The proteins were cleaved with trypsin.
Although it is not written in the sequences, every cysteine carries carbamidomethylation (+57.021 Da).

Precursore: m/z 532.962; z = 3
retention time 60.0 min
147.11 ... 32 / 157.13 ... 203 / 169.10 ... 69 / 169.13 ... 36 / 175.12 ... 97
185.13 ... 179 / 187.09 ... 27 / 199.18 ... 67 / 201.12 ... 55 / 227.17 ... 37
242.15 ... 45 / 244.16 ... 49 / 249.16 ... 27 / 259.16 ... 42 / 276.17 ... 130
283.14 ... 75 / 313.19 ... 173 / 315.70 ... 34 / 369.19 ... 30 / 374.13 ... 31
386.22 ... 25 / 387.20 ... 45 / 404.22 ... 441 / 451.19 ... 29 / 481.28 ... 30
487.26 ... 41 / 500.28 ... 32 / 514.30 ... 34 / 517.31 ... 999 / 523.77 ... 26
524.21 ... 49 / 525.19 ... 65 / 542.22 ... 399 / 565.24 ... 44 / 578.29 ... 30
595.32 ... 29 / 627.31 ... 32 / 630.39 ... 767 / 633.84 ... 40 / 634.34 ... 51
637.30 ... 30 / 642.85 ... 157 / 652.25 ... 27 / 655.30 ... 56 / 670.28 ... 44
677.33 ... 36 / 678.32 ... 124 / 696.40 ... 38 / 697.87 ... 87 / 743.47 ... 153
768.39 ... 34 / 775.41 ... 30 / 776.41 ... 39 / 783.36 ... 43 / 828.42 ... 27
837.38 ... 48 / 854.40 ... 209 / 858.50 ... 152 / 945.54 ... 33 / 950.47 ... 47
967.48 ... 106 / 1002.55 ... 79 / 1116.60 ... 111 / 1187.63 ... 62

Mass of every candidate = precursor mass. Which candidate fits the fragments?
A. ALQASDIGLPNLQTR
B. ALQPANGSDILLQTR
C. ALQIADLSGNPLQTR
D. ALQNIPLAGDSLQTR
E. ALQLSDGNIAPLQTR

Result: B, ALQPANGSDILLQTR.

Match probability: 99%
Explained peaks:
157.13  a2
169.10  internal-PA
175.12  y1
185.13  b2
199.18  internal-IL-CO
227.17  internal-IL
242.15  internal-LQ
259.16  y4++
276.17  y2
283.14  internal-PAN
313.19  b3
315.70  y5++
374.13  internal-NGSD
386.22  y3-H2O
387.20  y3-NH3
404.22  y3
481.28  b5
500.28  y4-NH3
517.31  y4
542.22  internal-PANGSD
578.29  b6-NH3
595.32  b6
630.39  y5
633.84  y12-H2O++
642.85  y12++
697.87  y13-H2O++
743.47  y6
837.38  b9-NH3
854.40  b9
858.50  y7
945.54  y8
967.48  b10
1002.55  y9
1116.60  y10
1187.63  y11